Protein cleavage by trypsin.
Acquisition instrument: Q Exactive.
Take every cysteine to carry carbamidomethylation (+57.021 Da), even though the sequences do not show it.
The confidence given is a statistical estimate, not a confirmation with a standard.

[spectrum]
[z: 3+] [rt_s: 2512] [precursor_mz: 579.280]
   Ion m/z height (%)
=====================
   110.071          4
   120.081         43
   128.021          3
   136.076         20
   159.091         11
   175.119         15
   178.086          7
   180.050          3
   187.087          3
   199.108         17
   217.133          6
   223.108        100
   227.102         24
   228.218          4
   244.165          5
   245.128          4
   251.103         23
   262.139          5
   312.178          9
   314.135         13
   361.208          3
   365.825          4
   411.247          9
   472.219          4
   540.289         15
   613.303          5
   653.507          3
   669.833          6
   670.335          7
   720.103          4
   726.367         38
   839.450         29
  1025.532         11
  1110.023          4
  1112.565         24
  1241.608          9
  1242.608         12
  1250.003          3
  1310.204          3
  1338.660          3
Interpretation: SYFPESWLWEVHR
Match confidence: near certain, 99%
Modified residues: none
Bond coverage: 11 of 12
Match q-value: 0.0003
Stretches of unproven order: S1-Y2
Fragment annotation:
223.108	a2
120.081	F immonium
726.367	y5
839.450	y6
1112.565	y8
227.102	internal PE
251.103	b2
136.076	Y immonium
199.108	internal PE-CO
175.119	y1
540.289	y4
314.135	internal PES
1242.608	y9 iso1
159.091	W immonium
1025.532	y7
411.247	y3
1241.608	y9
312.178	y2
670.335	y10++ iso1
669.833	y10++
217.133	internal FP-CO
245.128	internal FP
110.071	H immonium
1338.660	y10